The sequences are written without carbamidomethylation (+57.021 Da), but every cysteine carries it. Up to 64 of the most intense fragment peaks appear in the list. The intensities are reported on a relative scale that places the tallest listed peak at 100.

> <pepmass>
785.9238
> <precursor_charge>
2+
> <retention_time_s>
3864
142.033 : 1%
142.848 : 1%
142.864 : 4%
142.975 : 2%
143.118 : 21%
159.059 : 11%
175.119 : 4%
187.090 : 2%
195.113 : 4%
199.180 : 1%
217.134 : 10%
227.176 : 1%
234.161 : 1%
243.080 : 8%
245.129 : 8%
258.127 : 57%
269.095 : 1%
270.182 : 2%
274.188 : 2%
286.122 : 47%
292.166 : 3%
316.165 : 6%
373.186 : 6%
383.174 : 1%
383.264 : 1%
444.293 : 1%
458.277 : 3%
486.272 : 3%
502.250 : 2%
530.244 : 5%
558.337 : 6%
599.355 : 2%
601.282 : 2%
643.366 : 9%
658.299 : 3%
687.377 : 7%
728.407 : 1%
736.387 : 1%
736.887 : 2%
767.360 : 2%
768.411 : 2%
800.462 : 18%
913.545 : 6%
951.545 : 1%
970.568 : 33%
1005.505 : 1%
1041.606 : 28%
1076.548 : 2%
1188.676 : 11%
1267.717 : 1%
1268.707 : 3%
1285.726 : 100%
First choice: [+26.0157]-VCPFAGILENGIVR (likely)
Labelled peaks:
  1285.726 y(12)
  258.127 a(2)
  286.122 b(2)
  970.568 y(9)
  1041.606 y(10)
  800.462 y(7)
  1188.676 y(11)
  217.134 internal-PF-CO
  643.366 y(12)++
  245.129 internal-PF
  687.377 y(6)
  316.165 internal-PFA
  558.337 y(5)
  373.186 internal-PFAG
  913.545 y(8)
  530.244 b(4)
  175.119 y(1)
  1268.707 y(12)-NH3
  658.299 b(6)
  486.272 internal-PFAGI
  502.250 a(4)
  270.182 internal-GIV
  274.188 y(2)
  601.282 b(5)
  599.355 internal-PFAGIL
  383.174 b(3)
  444.293 y(4)
  1267.717 y(12)-H2O
  227.176 internal-IL
  199.180 internal-IL-CO

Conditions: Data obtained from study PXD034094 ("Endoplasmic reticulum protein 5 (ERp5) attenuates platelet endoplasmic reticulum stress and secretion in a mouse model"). Sample: Mus musculus. Experimental condition: genotype: wild type; material: platelet releasate; treatment: thrombin 0.5 U/ml; time: 5 min; sex: male. The peptides come from proteins digested with trypsin. MS2 spectra: HCD, acquired on Q Exactive HF.